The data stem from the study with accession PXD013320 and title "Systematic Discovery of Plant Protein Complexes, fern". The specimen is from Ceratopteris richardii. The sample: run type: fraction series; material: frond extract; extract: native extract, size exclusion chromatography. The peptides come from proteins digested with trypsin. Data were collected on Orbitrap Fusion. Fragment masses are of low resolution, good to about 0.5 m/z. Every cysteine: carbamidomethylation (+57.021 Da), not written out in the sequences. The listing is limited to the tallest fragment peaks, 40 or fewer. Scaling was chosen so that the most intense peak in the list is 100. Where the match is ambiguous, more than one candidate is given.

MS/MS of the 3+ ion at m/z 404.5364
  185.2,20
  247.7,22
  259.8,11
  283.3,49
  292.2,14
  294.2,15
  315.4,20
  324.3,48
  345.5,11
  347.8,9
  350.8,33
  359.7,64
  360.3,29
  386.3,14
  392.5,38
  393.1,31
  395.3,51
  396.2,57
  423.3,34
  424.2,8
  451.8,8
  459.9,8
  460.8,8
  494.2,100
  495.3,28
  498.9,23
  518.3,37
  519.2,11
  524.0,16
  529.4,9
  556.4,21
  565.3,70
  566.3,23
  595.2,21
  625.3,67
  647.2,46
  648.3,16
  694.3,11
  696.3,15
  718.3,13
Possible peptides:
1) KYPQ[Deamidated]EAAEFK - high, 95%
Explained intensity: 68% | Backbone bonds with an ion: 6 of 9 | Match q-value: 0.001 | Source protein: transketolase (KP509_07G039000, A0A8T2UDM8) | Organism: Ceratopteris richardii | Residues whose order the peaks leave open: K1-Y2, P3-Q4, F9-K10
Peaks accounted for: y4²⁺ 247.7, b4²⁺ 259.8, y5²⁺ 283.3, b2 292.2, y2 294.2, b5-H2O²⁺ 315.4, b5²⁺ 324.3, y6²⁺ 347.8, b6-H2O²⁺ 350.8, b6²⁺ 359.7, b7-H2O²⁺ 386.3, b7²⁺ 395.3, y3 423.3, y3 isotope 424.2, y8-H2O²⁺ 451.8, b8²⁺ 459.9, y8²⁺ 460.8, y4 494.2, y4 isotope 495.3, b4 518.3, b4 isotope 519.2, y5 565.3, y5 isotope 566.3, b5 647.2, b5 isotope 648.3, y6 694.3, b6 718.3